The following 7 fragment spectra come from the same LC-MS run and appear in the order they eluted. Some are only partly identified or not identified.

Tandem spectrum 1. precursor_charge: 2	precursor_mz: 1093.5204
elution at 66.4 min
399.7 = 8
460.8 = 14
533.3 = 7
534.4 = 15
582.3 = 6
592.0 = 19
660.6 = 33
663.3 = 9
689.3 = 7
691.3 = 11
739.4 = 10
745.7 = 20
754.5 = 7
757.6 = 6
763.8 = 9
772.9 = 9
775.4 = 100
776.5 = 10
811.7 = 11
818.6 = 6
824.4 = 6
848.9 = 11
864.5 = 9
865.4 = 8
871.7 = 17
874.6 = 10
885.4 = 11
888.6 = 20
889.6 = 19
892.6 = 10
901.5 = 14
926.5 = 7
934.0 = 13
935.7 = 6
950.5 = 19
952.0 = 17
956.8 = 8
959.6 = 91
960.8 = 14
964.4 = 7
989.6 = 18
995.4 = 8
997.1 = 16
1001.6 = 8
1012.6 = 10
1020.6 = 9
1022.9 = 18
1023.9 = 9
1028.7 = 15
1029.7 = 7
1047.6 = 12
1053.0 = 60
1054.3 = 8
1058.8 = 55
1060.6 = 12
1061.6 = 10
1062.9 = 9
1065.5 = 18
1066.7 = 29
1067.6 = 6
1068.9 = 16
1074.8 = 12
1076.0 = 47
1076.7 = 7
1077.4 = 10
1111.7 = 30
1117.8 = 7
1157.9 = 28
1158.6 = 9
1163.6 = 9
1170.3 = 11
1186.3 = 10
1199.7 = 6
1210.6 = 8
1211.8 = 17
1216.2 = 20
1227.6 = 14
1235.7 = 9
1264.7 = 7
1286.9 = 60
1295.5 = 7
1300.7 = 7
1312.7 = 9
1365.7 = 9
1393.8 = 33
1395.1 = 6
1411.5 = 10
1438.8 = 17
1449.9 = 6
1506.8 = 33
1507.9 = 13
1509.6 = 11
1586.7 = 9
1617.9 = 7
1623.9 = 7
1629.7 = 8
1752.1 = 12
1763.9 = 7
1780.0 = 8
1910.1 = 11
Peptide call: QM(ox)FGAEGYEVVAIN(deam)DLTSPK - confident, 98%
What each peak is: 533.3 b5-18 | 534.4 b5-17 | 660.6 y6 | 663.3 b6-17 | 757.6 y7-18 | 775.4 y7 | 776.5 y7 M+1 | 818.6 y15^2+ | 888.6 y8 | 959.6 y9 | 960.8 y9 M+1 | 1001.6 a9 | 1012.6 b9-17 | 1058.8 y10 | 1111.7 b10-17 | 1157.9 y11 | 1199.7 a11 | 1210.6 b11-17 | 1227.6 b11 | 1286.9 y12 | 1393.8 b13-18 | 1449.9 y13 | 1506.8 y14 | 1507.9 y14 M+1 | 1617.9 y15-18 | 1623.9 b15-18 | 1763.9 y17

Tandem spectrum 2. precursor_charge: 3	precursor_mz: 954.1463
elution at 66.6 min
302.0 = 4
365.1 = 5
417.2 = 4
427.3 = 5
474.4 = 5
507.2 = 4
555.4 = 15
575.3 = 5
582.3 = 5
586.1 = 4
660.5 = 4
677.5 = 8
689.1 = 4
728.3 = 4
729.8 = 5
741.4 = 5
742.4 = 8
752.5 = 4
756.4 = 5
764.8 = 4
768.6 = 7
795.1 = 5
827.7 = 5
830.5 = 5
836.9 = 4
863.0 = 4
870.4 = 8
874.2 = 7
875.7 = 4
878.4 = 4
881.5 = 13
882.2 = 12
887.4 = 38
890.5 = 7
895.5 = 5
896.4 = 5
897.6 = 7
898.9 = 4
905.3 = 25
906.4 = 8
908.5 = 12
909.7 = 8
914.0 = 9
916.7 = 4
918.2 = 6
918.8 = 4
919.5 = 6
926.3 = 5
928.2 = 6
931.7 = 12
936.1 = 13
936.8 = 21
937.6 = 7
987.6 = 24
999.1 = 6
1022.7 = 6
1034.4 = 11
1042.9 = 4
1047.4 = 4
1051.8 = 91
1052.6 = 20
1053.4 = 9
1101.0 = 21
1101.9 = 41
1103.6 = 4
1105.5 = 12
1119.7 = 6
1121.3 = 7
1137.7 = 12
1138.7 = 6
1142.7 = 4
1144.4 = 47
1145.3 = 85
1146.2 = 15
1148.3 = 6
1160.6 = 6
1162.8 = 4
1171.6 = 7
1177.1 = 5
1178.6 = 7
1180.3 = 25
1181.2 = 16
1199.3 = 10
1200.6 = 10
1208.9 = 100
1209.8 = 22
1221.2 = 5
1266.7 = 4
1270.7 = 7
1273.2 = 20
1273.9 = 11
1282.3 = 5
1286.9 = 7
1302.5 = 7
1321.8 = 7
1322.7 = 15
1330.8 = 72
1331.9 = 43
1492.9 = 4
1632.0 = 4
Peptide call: SLDEGASVEYDVIQ(deam)GEKGPQAVNVNKL - possible, 40%; SLDEGASVEYDVIQGEKGPQ(deam)AVNVNKL - unlikely, 20%; another sequence or form - possible, 40%
What each peak is (top candidate): 555.4 b6-18 | 660.5 b7 | 677.5 y13^2+ | 741.4 b8-18 | 742.4 y14^2+ or b8-17 | 870.4 b9-18 | 887.4 y25^3+ | 905.3 y17^2+ | 1051.8 y19^2+ | 1101.0 y20^2+ | 1137.7 b22^2+ | 1144.4 y21^2+ | 1180.3 y22^2+ | 1208.9 y23^2+ | 1273.2 y24^2+ | 1330.8 y25^2+

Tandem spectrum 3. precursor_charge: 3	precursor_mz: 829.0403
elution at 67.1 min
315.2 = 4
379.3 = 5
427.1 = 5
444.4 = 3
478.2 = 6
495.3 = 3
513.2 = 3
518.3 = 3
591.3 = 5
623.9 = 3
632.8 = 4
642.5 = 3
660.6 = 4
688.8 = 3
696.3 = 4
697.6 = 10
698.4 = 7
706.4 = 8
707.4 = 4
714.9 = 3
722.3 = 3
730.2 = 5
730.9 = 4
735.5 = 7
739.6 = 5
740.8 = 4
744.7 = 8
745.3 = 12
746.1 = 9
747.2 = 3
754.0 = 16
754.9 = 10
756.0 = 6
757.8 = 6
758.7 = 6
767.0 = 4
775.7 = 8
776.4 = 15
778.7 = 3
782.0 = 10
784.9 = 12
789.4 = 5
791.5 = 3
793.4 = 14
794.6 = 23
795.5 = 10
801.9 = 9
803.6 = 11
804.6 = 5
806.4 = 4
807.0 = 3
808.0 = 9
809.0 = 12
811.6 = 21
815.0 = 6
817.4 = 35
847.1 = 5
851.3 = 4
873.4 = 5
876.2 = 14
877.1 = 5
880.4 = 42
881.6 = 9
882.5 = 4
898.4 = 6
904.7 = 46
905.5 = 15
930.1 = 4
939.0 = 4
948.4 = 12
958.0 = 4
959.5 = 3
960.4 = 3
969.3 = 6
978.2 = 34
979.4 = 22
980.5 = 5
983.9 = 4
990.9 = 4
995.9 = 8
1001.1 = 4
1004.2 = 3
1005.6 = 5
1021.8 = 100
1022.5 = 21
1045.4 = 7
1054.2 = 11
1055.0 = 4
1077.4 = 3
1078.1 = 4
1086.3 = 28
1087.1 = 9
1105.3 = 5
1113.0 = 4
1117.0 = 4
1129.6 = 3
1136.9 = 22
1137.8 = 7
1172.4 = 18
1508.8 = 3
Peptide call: AAATESFGYNTEEIVSSDIVGM(ox)R and a sodium ion in place of a proton (+21.982 Da), position not fixed by the fragments - probable, 90%
What each peak is: 315.2 b4 | 379.3 y3 | 478.2 y4 | 513.2 b6-18 | 591.3 y5 | 697.6 b13^2+ | 706.4 y6 | 707.4 y6 M+1 | 754.0 b14^2+ | 776.4 y7-17 | 793.4 y7 | 794.6 y14^2+ or b15-18^2+ | 803.6 b15^2+ | 876.2 y15^2+ | 880.4 y8 | 881.6 y8 M+1 | 898.4 b9 | 904.7 y16^2+ | 948.4 b18^2+ | 978.2 y17^2+ | 1021.8 y18^2+ | 1054.2 b20^2+ | 1086.3 y19^2+ | 1136.9 y20^2+ | 1172.4 y21^2+

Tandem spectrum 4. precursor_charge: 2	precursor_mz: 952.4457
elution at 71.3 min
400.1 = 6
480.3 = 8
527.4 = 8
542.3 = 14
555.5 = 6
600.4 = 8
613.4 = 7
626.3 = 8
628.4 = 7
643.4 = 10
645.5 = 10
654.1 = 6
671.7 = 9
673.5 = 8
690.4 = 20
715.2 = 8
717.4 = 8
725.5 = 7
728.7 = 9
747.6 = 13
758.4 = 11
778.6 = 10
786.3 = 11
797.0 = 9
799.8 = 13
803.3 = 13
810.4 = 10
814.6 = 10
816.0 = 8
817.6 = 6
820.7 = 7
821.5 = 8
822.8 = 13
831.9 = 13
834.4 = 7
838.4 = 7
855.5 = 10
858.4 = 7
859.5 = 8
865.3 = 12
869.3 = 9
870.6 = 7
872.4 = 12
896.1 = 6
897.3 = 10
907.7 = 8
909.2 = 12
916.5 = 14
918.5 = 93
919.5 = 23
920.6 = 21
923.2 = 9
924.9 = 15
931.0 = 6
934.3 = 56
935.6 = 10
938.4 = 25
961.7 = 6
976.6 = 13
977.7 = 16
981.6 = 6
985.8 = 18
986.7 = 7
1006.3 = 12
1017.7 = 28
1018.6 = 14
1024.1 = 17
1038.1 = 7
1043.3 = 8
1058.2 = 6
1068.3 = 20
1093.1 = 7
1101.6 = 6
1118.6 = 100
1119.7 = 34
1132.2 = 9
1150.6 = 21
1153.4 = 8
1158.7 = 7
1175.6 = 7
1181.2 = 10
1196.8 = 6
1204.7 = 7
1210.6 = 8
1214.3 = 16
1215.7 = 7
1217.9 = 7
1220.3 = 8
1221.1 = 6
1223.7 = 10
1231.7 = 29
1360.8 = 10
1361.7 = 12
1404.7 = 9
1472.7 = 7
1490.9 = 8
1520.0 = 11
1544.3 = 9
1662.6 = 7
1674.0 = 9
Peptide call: IEN(deam)GEEITVDLDLDDGR - probable, 90%
What each peak is: 527.4 b5-17 | 673.5 b6 | 690.4 y6 | 758.4 a7 | 859.5 a8 | 896.1 y16^2+ | 918.5 y8 | 919.5 y8 M+1 | 1017.7 y9 | 1018.6 y9 M+1 | 1118.6 y10 | 1119.7 y10 M+1 | 1196.8 b11-18 | 1231.7 y11 | 1360.8 y12 | 1472.7 y13-17

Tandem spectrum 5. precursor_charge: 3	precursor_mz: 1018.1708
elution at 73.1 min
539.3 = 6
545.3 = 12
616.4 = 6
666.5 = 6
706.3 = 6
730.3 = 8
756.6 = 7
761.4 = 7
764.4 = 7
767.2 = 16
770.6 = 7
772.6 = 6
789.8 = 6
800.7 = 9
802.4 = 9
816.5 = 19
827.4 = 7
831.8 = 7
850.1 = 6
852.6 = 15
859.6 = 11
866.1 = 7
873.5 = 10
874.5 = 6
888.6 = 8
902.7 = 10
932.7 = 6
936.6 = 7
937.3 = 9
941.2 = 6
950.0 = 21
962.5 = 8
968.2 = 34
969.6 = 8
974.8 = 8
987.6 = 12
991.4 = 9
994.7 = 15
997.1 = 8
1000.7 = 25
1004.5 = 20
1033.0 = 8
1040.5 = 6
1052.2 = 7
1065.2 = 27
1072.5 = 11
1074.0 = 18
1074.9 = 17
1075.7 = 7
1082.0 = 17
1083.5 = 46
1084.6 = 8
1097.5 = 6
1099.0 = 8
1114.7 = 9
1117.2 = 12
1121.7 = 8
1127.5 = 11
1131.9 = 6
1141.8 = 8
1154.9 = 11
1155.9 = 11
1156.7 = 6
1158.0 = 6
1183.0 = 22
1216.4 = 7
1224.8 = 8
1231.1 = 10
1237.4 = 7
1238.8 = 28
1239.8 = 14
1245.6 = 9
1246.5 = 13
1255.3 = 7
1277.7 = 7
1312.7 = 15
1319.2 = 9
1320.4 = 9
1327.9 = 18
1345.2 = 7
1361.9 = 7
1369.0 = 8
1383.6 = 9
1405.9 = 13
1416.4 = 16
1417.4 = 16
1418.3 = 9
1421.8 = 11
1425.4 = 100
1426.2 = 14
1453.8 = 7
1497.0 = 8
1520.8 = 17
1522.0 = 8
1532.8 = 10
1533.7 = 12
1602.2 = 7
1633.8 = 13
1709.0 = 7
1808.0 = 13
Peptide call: VATDETASITEGM(ox)VVN(deam)GDIQTTGSLDLIGK - likely, 75%; VATDETASITEGM(ox)VVNGDIQ(deam)TTGSLDLIGK - unlikely, 5%; another sequence or form - unlikely, 20%
What each peak is (top candidate): 545.3 y5 | 767.2 y15^2+ | 802.4 y8 | 816.5 y16^2+ | 866.1 y17^2+ | 968.2 y19^2+ | 987.6 y10-17 | 1004.5 y10 | 1083.5 y21^2+ | 1117.2 b22-18^2+ | 1154.9 b23^2+ | 1183.0 y23^2+ | 1245.6 y12 | 1425.4 b28^2+ | 1453.8 b29^2+ | 1520.8 b15 | 1532.8 y15

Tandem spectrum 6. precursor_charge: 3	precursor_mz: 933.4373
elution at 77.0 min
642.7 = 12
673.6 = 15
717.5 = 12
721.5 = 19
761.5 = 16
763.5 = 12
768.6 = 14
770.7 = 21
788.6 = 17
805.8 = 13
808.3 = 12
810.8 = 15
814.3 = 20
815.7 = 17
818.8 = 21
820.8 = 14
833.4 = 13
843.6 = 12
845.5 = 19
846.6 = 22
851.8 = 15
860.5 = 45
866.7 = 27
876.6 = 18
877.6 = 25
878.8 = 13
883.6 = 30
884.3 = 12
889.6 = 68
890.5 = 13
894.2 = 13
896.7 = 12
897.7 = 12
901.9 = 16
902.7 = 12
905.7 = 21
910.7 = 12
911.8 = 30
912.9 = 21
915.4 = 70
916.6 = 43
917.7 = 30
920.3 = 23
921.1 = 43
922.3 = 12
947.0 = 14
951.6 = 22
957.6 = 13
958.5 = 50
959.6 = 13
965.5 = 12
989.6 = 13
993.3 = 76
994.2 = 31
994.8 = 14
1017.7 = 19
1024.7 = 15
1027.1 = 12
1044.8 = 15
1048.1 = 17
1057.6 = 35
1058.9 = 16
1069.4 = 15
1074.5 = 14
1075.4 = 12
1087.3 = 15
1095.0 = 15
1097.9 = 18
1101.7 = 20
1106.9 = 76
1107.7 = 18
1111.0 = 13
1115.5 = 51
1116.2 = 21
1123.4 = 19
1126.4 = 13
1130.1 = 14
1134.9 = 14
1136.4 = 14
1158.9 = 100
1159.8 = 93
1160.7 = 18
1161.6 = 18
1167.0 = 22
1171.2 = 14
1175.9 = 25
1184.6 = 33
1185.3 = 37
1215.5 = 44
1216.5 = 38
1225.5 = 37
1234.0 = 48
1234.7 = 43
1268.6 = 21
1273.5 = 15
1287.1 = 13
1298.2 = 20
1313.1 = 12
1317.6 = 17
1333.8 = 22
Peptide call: LIM(ox)NSDAVSYYATFDNYQVGVVQAN - possible, 60%; another sequence or form - possible, 40%
What each peak is: 814.3 y8 | 860.5 b8 | 911.8 b16^2+ | 993.3 b17^2+ | 1106.9 b19^2+ | 1184.6 b21^2+ | 1234.0 b22^2+ | 1273.5 b11 | 1298.2 b23^2+ | 1333.8 b24^2+

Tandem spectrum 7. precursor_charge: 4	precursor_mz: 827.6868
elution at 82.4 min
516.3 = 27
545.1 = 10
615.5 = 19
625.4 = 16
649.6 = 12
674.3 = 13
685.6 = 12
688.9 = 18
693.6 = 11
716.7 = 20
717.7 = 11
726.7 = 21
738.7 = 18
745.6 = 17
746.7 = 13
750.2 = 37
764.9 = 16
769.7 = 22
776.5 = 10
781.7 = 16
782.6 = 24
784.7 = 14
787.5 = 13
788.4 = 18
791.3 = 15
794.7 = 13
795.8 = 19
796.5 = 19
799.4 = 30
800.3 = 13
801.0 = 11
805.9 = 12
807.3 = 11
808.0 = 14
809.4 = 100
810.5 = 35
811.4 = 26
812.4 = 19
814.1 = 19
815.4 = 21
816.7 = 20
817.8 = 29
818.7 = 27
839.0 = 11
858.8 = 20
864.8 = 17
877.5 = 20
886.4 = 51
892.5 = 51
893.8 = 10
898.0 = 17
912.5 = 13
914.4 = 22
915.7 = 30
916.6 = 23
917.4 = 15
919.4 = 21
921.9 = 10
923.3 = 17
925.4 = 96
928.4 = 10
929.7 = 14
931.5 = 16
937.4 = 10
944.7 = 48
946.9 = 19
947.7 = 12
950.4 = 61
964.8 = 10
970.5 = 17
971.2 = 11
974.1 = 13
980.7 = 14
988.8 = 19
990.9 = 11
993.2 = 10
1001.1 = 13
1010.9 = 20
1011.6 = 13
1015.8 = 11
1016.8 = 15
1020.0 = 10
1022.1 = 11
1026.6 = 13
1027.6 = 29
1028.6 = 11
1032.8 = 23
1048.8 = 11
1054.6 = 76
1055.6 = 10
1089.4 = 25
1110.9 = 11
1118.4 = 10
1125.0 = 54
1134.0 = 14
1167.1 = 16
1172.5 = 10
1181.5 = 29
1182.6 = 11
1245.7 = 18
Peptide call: VQVGEVEHPMVEGHFIQFIALETTVGAQIK selected as M+1 - probable, 85%; VQ(deam)VGEVEHPMVEGHFIQFIALETTVGAQIK - unlikely, 5%; VQVGEVEHPMVEGHFIQ(deam)FIALETTVGAQIK - unlikely, 5%
What each peak is (top candidate): 516.3 y5 | 615.5 y6 | 750.2 b20^3+ | 816.7 y15^2+ | 1032.8 b18^2+ | 1054.6 b29^3+ | 1125.0 b20^2+ | 1245.7 b22^2+

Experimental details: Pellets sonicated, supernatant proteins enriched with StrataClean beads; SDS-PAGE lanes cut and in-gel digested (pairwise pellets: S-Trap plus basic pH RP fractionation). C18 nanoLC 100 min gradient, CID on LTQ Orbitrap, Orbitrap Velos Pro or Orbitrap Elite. Protease for the digest: trypsin. Acquired with CID fragmentation. Low-resolution MS/MS; allow 0.5 m/z on fragment masses.